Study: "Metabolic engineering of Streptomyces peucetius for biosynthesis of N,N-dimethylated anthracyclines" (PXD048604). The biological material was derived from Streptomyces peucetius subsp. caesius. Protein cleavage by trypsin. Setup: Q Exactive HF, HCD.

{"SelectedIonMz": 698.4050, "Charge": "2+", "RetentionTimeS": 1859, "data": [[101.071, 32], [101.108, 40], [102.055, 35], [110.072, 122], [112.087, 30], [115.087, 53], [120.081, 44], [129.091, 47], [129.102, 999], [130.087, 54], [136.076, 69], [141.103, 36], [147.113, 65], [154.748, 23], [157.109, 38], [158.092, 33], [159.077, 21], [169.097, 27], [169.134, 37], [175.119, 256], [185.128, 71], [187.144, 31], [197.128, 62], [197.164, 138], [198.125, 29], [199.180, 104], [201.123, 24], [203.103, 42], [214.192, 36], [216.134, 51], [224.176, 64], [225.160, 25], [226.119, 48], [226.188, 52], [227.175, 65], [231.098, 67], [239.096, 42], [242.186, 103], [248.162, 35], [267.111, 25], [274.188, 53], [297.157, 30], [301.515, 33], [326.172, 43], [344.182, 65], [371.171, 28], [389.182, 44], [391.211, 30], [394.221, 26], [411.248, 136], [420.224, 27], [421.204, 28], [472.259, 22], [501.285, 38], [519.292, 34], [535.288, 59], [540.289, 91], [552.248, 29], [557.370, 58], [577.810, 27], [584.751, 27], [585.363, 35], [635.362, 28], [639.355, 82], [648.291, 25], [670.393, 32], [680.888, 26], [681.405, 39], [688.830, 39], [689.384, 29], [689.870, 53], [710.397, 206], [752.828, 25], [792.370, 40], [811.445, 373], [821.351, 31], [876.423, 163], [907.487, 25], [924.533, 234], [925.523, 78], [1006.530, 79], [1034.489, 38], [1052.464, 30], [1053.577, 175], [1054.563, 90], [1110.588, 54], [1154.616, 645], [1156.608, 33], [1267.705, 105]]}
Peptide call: KITELTAVEHVR (confidence 99%)
Mass error: +5.2 ppm
Matched intensity: 47%
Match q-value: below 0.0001
Measured neutral mass: 1394.795 Da
Assigned peaks: 175.119: y1+; 274.188: y2+; 411.248: y3+; 540.289: y4+; 639.355: y5+; 710.397: y6+; 811.445: y7+; 924.533: y8+; 1053.577: y9+; 1154.616: y10+; 577.810: y10++; 1267.705: y11+; 242.186: b2+; 585.363: b5+; 157.109: y1-H2O+; 158.092: y1-NH3+; 394.221: y3-NH3+; 224.176: b2-H2O+; 225.160: b2-NH3+; 101.108: a1+; 214.192: a2+; 557.370: a5+; 203.103: internal TE-CO; 231.098: internal TE; 267.111: internal EH; 326.172: internal ITE-H2O; 344.182: internal ITE; 102.055: E immonium; 110.072: H immonium; 112.087: R-NH3 immonium